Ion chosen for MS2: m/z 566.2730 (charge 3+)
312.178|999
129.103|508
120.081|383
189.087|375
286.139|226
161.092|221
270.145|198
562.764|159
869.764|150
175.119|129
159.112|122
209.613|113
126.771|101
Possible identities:
* TSVEGVFAAGDVHDHR, probability 0.90
Modified residues: none
Molecular formula: C72H109N23O25
Theoretical neutral mass: 1695.7965 Da
Mass error: +0.4 ppm
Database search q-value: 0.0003
Species: Nitrososphaera viennensis
Order taken from the database: T1-S2, V3-V6, F7-D14
Peak identities:
mz,ion
120.081,imm(F)
161.092,a2
175.119,y1
189.087,b2
270.145,b3-H2O
286.139,int. VEG
312.178,y2
562.764,y10^2

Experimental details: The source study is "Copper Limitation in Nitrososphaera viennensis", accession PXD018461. Organism(s): Nitrososphaera viennensis EN76. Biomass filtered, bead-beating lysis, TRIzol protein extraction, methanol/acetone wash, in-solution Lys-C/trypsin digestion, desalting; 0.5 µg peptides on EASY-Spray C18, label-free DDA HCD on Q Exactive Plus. Experimental condition: strain: EN76; material: cells; treatment: copper limitation (TETA chelator); time: 13 days; extract: TRIzol protein extract. Digested with trypsin. Instrument = Q Exactive Plus. Fragment m/z values are singly charged equivalents where a charge could be assigned, and as recorded otherwise.